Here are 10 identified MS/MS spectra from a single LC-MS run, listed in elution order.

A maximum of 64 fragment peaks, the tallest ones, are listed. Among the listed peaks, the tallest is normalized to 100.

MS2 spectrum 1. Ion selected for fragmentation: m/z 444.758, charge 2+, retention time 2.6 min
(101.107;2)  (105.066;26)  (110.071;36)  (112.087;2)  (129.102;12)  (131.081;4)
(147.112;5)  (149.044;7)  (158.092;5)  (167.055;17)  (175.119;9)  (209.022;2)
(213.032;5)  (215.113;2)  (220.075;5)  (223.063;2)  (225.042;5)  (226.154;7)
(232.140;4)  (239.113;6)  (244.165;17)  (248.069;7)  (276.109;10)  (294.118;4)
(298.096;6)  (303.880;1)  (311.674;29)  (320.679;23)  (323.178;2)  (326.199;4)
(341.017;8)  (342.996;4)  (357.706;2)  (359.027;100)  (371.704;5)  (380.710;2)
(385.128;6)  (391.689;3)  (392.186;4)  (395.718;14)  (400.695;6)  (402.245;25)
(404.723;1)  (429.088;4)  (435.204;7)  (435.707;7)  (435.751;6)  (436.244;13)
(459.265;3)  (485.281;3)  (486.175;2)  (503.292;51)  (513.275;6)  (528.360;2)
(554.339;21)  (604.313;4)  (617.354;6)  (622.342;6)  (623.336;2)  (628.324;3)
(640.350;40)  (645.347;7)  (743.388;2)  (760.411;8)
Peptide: KRLSC[Carbamidomethyl]PK (prob. 90%)
Interpreted peaks: y1 = 147.112 | y2 = 244.165 | y5 = 604.313 | y6 = 760.411 | y6²⁺ = 380.710 | b5 = 645.347 | b5²⁺ = 323.178 | b6²⁺ = 371.704 | y1-H2O = 129.102 | y2-H2O = 226.154 | y6-NH3 = 743.388 | b5-NH3 = 628.324 | a1 = 101.107 | a5 = 617.354 | prec-H2O²⁺ = 435.751 | prec-NH3²⁺ = 436.244 | Imm-R-NH3 = 112.087
Probable co-eluting peptide: SC[Carbamidomethyl]HTGLGR (2+, m/z 444.21): y1 = 175.119 | y2 = 232.140 | b2 = 248.069 | b3 = 385.128 | y4 = 402.245 | b4 = 486.175 | y5 = 503.292 | y6 = 640.350

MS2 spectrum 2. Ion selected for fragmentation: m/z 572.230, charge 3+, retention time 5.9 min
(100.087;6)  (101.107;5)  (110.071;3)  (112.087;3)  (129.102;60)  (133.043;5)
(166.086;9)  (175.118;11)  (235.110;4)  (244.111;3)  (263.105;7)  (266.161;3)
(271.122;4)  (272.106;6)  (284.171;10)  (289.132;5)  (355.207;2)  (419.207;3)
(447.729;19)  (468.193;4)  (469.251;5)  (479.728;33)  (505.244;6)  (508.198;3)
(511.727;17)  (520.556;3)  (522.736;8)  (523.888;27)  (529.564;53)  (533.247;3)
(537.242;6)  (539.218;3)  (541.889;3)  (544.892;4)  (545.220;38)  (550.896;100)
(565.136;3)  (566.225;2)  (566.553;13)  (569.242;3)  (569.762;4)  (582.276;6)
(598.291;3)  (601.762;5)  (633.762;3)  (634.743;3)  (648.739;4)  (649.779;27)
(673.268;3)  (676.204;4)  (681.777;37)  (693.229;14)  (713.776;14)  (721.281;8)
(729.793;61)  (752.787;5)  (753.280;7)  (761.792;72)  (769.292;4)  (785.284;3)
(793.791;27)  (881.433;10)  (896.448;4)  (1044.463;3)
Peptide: KC[Carbamidomethyl]C[Carbamidomethyl]EDGM[Oxidation]RENPM[Oxidation]R (prob. 99%)
Interpreted peaks: y1 = 175.118 | y3 = 419.207 | y4 = 533.247 | y8²⁺ = 511.727 | y9²⁺ = 569.242 | y10²⁺ = 633.762 | y11²⁺ = 713.776 | y12²⁺ = 793.791 | b2 = 289.132 | b5 = 693.229 | b10²⁺ = 648.739 | y3-CH4SO = 355.207 | y4-CH4SO = 469.251 | y5-CH4SO = 598.291 | y8-CH4SO²⁺ = 479.728 | y9-CH4SO²⁺ = 537.242 | y10-CH4SO²⁺ = 601.762 | y11-CH4SO²⁺ = 681.777 | y12-CH4SO²⁺ = 761.792 | y12-NH3²⁺ = 785.284 | b2-H2O = 271.122 | b2-NH3 = 272.106 | b5-NH3 = 676.204 | a1 = 101.107 | prec-CH4SO³⁺ = 550.896 | prec-H2O³⁺ = 566.225 | prec-NH3³⁺ = 566.553 | int C[Carbamidomethyl]C[Carbamidomethyl]ED = 565.136 | Imm-R-NH3 = 112.087 | Imm-C(cam) = 133.043

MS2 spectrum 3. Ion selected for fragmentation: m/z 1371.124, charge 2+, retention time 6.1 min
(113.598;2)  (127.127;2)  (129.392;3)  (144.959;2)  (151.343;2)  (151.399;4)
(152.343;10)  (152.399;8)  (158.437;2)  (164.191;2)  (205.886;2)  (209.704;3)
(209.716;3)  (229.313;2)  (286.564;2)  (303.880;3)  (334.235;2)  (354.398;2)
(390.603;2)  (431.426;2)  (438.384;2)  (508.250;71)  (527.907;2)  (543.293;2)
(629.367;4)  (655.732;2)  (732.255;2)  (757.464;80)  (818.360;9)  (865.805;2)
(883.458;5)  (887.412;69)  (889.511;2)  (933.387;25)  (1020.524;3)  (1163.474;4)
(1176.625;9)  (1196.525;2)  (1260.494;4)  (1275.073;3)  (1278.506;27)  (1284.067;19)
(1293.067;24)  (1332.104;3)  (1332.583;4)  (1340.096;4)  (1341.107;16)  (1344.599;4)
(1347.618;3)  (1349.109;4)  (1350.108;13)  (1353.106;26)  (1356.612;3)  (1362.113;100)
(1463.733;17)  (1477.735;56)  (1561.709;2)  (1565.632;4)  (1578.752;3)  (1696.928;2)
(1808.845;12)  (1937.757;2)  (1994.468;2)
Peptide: GHRGHGSEDTEDSAEHRHHLPSHR (prob. 90%)
Interpreted peaks: y7 = 883.458 | y9 = 1176.625 | y12 = 1463.733 | y13 = 1578.752 | y15 = 1808.845 | b8 = 818.360 | b9 = 933.387 | b11 = 1163.474 | b12 = 1278.506 | b15 = 1565.632 | b23²⁺ = 1284.067 | y13-NH3 = 1561.709 | b12-H2O = 1260.494 | b23-H2O²⁺ = 1275.073 | prec-H2O²⁺ = 1362.113

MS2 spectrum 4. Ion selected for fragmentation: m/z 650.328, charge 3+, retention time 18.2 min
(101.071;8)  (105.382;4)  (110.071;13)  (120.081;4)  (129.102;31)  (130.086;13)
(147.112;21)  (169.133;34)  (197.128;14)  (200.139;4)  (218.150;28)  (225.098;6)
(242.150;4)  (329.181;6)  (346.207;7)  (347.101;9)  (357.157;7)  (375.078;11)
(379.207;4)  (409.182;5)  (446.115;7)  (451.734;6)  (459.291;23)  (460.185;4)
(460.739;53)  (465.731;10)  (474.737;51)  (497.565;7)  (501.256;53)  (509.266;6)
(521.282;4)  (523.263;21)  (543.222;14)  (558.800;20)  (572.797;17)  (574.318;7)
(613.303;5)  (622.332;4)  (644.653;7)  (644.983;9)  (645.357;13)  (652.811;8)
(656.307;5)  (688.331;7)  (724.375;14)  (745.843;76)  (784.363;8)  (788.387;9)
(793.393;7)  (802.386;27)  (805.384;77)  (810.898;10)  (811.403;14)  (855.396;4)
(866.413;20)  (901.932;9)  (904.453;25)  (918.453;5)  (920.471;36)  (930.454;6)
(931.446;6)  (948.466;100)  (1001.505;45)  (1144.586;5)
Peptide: FKRYESHPVC[Carbamidomethyl]ADLQAK (prob. 99%)
Interpreted peaks: y1 = 147.112 | y2 = 218.150 | y3 = 346.207 | y4 = 459.291 | y5 = 574.318 | y6 = 645.357 | y7 = 805.384 | y8 = 904.453 | y9 = 1001.505 | y9²⁺ = 501.256 | y11²⁺ = 613.303 | b5 = 724.375 | b6 = 811.403 | b7 = 948.466 | b7²⁺ = 474.737 | b8²⁺ = 523.263 | b9 = 1144.586 | b9²⁺ = 572.797 | b10²⁺ = 652.811 | b11²⁺ = 688.331 | b12²⁺ = 745.843 | b13²⁺ = 802.386 | b14²⁺ = 866.413 | b15²⁺ = 901.932 | y1-H2O = 129.102 | y1-NH3 = 130.086 | y2-H2O = 200.139 | y3-NH3 = 329.181 | b6-H2O = 793.393 | b7-H2O = 930.454 | b7-NH3 = 931.446 | b7-H2O²⁺ = 465.731 | a7 = 920.471 | prec-NH3³⁺ = 644.653 | int PV-CO = 169.133 | int PV = 197.128 | int SH = 225.098 | int LQ = 242.150 | int C[Carbamidomethyl]AD = 347.101 | int PVC[Carbamidomethyl] = 357.157 | int C[Carbamidomethyl]ADL = 460.185 | int PVC[Carbamidomethyl]AD = 543.222 | int PVC[Carbamidomethyl]ADL = 656.307 | Imm-Q = 101.071 | Imm-H = 110.071 | Imm-F = 120.081 | prec-NH3³⁺ 13C = 644.983

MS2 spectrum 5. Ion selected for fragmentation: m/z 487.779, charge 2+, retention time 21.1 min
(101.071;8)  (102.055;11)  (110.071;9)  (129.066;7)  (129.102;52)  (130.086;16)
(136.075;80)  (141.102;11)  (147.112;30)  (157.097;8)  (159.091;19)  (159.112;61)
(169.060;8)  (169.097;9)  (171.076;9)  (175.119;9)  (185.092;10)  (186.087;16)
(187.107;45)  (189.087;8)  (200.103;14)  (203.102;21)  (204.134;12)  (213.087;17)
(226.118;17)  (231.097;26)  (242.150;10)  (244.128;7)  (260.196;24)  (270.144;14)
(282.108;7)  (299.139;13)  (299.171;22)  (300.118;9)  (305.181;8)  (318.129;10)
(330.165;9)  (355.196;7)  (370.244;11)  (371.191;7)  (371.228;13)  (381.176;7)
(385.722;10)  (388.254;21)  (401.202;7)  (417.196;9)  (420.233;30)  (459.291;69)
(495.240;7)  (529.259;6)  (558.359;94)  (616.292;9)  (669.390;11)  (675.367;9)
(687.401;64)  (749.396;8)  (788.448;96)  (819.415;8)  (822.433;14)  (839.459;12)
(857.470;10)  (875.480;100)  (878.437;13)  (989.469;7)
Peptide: VSTEVAQLK (prob. 99%)
Interpreted peaks: y1 = 147.112 | y2 = 260.196 | y3 = 388.254 | y4 = 459.291 | y5 = 558.359 | y6 = 687.401 | y7 = 788.448 | y8 = 875.480 | b2 = 187.107 | b4 = 417.196 | y1-H2O = 129.102 | y1-NH3 = 130.086 | y3-H2O = 370.244 | y3-NH3 = 371.228 | y6-H2O = 669.390 | y7-H2O²⁺ = 385.722 | y8-H2O = 857.470 | b2-H2O = 169.097 | b3-H2O = 270.144 | a2 = 159.112 | int ST-H2O = 171.076 | int ST = 189.087 | int AQ = 200.103 | int TE-CO = 203.102 | int TE-H2O = 213.087 | int TE = 231.097 | int QL = 242.150 | int VAQ = 299.171 | int STE-H2O = 300.118 | int STE = 318.129 | int TEV = 330.165 | int TEVA = 401.202 | Imm-Q = 101.071 | Imm-E = 102.055

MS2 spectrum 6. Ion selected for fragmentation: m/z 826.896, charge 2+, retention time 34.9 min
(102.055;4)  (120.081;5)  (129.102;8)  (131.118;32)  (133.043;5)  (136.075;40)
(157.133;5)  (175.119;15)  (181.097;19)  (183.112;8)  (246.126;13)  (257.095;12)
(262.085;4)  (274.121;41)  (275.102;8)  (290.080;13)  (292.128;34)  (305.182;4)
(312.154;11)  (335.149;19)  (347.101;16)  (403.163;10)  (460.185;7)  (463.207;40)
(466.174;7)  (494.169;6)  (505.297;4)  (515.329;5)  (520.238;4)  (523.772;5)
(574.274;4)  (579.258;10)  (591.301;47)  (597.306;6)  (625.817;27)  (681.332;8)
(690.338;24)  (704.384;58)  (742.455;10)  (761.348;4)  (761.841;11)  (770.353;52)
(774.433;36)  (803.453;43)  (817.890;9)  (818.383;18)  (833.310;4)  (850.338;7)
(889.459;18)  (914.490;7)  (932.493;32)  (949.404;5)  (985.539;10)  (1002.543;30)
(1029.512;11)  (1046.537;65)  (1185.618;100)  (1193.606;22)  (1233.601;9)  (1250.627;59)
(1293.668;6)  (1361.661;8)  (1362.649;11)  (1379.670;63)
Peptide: LC[Carbamidomethyl]EGFNEVLKQC[Carbamidomethyl]R (prob. 99%)
Interpreted peaks: y1 = 175.119 | y2 = 335.149 | y3 = 463.207 | y4 = 591.301 | y5 = 704.384 | y6 = 803.453 | y7 = 932.493 | y8 = 1046.537 | y8²⁺ = 523.772 | y9 = 1193.606 | y9²⁺ = 597.306 | y10 = 1250.627 | y10²⁺ = 625.817 | y11 = 1379.670 | y11²⁺ = 690.338 | y12²⁺ = 770.353 | b2 = 274.121 | b3 = 403.163 | b4 = 460.185 | b7 = 850.338 | b8 = 949.404 | y4-NH3 = 574.274 | y7-H2O = 914.490 | y8-NH3 = 1029.512 | y10-NH3 = 1233.601 | y11-H2O = 1361.661 | y11-NH3 = 1362.649 | y11-H2O²⁺ = 681.332 | y12-H2O²⁺ = 761.348 | y12-NH3²⁺ = 761.841 | b7-NH3 = 833.310 | a2 = 246.126 | prec-H2O²⁺ = 817.890 | prec-NH3²⁺ = 818.383 | int C[Carbamidomethyl]E-CO = 262.085 | int C[Carbamidomethyl]E = 290.080 | int C[Carbamidomethyl]EG = 347.101 | int C[Carbamidomethyl]EGF = 494.169 | Imm-E = 102.055 | Imm-F = 120.081 | Imm-C(cam) = 133.043

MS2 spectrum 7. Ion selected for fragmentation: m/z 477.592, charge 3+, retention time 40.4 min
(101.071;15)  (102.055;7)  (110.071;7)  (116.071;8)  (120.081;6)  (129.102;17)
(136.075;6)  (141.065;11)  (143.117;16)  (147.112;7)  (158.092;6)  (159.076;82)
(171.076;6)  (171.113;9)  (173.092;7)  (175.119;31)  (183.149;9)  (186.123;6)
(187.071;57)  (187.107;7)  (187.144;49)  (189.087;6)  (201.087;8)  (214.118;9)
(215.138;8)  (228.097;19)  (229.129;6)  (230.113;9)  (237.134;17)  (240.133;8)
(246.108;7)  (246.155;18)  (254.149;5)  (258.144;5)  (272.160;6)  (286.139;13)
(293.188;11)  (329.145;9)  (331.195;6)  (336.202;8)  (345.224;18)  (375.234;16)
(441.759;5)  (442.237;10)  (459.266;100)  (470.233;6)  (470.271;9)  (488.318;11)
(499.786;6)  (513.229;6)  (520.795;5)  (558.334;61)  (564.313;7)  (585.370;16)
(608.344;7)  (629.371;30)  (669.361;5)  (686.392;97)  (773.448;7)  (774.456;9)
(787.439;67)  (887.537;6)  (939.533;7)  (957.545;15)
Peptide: DAVSTGLTGAVNVAR (prob. 99%)
Interpreted peaks: y1 = 175.119 | y2 = 246.155 | y3 = 345.224 | y4 = 459.266 | y5 = 558.334 | y6 = 629.371 | y7 = 686.392 | y8 = 787.439 | y10 = 957.545 | b2 = 187.071 | b3 = 286.139 | y1-NH3 = 158.092 | y2-NH3 = 229.129 | y4-NH3 = 442.237 | y7-NH3 = 669.361 | y9-H2O²⁺ = 441.759 | y10-H2O = 939.533 | y10-H2O²⁺ = 470.271 | y11-H2O²⁺ = 520.795 | y12-H2O²⁺ = 564.313 | b6-H2O = 513.229 | a2 = 159.076 | a3 = 258.144 | int AV-CO = 143.117 | int ST-H2O = 171.076 | int AV = 171.113 | int VN-CO = 186.123 | int VS = 187.107 | int LT-CO = 187.144 | int ST = 189.087 | int VN = 214.118 | int LT = 215.138 | int STG-H2O = 228.097 | int TGA = 230.113 | int STG = 246.108 | int TGL-H2O = 254.149 | int TGL = 272.160

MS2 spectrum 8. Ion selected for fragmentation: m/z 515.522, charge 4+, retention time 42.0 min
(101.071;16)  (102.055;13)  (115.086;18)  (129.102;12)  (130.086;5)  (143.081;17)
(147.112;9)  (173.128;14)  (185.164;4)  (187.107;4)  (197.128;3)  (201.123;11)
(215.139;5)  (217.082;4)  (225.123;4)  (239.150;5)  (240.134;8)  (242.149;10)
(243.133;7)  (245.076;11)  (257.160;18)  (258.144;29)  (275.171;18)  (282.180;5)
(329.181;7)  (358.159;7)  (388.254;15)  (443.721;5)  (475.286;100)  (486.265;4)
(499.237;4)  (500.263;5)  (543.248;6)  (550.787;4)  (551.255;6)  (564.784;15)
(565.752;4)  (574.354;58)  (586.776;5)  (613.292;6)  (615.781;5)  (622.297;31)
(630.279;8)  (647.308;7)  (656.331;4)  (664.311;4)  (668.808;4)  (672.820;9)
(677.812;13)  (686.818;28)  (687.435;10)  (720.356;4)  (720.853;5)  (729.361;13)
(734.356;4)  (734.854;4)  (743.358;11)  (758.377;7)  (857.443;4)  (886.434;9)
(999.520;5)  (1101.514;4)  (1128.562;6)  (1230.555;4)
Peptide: AAEDRSKQLEDELVSLQK (prob. 99%)
Interpreted peaks: y1 = 147.112 | y2 = 275.171 | y3 = 388.254 | y4 = 475.286 | y5 = 574.354 | y6 = 687.435 | b2 = 143.081 | b5 = 543.248 | b6 = 630.279 | b7 = 758.377 | b8 = 886.434 | b8²⁺ = 443.721 | b9 = 999.520 | b9²⁺ = 500.263 | b10 = 1128.562 | b10²⁺ = 564.784 | b11²⁺ = 622.297 | b12²⁺ = 686.818 | b13²⁺ = 743.358 | y1-H2O = 129.102 | y1-NH3 = 130.086 | y2-H2O = 257.160 | y2-NH3 = 258.144 | b11-H2O²⁺ = 613.292 | b12-H2O²⁺ = 677.812 | b13-H2O²⁺ = 734.356 | a2 = 115.086 | int SL-CO = 173.128 | int VS = 187.107 | int SL = 201.123 | int LE-CO = 215.139 | int ED-CO = 217.082 | int LE-H2O = 225.123 | int QL = 242.149 | int LE = 243.133 | int ED = 245.076 | int SLQ = 329.181 | int LED = 358.159 | Imm-Q = 101.071 | Imm-E = 102.055 | b13-H2O²⁺ 13C = 734.854

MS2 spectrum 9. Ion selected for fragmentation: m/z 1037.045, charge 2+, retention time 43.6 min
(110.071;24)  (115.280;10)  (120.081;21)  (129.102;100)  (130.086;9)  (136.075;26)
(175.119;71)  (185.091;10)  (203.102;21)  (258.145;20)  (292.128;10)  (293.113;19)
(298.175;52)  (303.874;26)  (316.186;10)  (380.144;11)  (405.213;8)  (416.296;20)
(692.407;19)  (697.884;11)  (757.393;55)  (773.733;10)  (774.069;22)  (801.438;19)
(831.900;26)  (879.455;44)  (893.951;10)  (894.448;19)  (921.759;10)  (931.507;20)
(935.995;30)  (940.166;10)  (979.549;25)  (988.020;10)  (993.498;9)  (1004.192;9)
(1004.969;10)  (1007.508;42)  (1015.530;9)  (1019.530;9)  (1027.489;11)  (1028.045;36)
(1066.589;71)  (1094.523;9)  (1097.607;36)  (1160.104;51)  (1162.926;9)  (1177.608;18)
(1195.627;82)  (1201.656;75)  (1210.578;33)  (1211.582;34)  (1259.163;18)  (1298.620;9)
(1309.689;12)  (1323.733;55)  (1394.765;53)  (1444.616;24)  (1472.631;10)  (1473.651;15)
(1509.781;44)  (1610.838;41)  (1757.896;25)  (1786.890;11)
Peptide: TTIFTDAKESSTVFELKR (prob. 99%)
Interpreted peaks: y1 = 175.119 | y3 = 416.296 | y5 = 692.407 | y8 = 979.549 | y9 = 1066.589 | y10 = 1195.627 | y11 = 1323.733 | y12 = 1394.765 | y12²⁺ = 697.884 | y13 = 1509.781 | y14 = 1610.838 | y15 = 1757.896 | y15²⁺ = 879.455 | y16²⁺ = 935.995 | b2 = 203.102 | b3 = 316.186 | b9 = 1007.508 | b10 = 1094.523 | y10-H2O = 1177.608 | b2-H2O = 185.091 | b3-H2O = 298.175 | prec-H2O²⁺ = 1028.045 | int KE = 258.145 | Imm-F = 120.081

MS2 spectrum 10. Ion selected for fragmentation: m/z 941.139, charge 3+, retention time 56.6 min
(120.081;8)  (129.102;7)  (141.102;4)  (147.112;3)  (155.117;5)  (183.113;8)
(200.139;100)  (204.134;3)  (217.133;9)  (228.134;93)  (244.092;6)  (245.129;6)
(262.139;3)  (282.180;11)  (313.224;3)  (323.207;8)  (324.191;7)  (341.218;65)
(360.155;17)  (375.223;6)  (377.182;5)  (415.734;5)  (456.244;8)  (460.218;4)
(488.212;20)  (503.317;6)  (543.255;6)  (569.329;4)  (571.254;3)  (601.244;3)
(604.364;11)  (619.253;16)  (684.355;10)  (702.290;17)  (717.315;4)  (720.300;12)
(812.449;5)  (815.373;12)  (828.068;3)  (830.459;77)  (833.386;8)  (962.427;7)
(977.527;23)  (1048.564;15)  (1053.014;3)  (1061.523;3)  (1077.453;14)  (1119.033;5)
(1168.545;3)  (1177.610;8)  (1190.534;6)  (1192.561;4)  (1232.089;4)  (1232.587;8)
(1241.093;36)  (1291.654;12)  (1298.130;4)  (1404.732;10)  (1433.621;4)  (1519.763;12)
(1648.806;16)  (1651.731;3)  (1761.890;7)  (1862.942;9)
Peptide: NLIPFDQMTIEDLNEAFPETKLDK (prob. 99%)
Interpreted peaks: y1 = 147.112 | y2 = 262.139 | y3 = 375.223 | y4 = 503.317 | y5 = 604.364 | y7 = 830.459 | y7²⁺ = 415.734 | y8 = 977.527 | y9 = 1048.564 | y10 = 1177.610 | y11 = 1291.654 | y12 = 1404.732 | y13 = 1519.763 | y14 = 1648.806 | y15 = 1761.890 | y16 = 1862.942 | y18²⁺ = 1061.523 | y19²⁺ = 1119.033 | y20²⁺ = 1192.561 | y21²⁺ = 1241.093 | b2 = 228.134 | b3 = 341.218 | y1-H2O = 129.102 | y7-H2O = 812.449 | y18-NH3²⁺ = 1053.014 | y21-H2O²⁺ = 1232.089 | y21-NH3²⁺ = 1232.587 | b3-H2O = 323.207 | b3-NH3 = 324.191 | a2 = 200.139 | a3 = 313.224 | int PF-CO = 217.133 | int DQ = 244.092 | int PF = 245.129 | int PFD = 360.155 | int PETK = 456.244 | int PFDQ = 488.212 | int PETKL = 569.329 | int PFDQM = 619.253 | int PETKLD = 684.355 | int PFDQMT = 720.300 | Imm-F = 120.081

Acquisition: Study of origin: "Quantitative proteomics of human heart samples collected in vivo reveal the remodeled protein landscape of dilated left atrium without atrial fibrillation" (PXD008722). Sample: Homo sapiens. Conditions of this sample: material: right atrium biopsy; clinical group: mitral valve regurgitation; fraction: 12. Peptides were generated by digestion with trypsin. Acquisition: HCD on Q Exactive.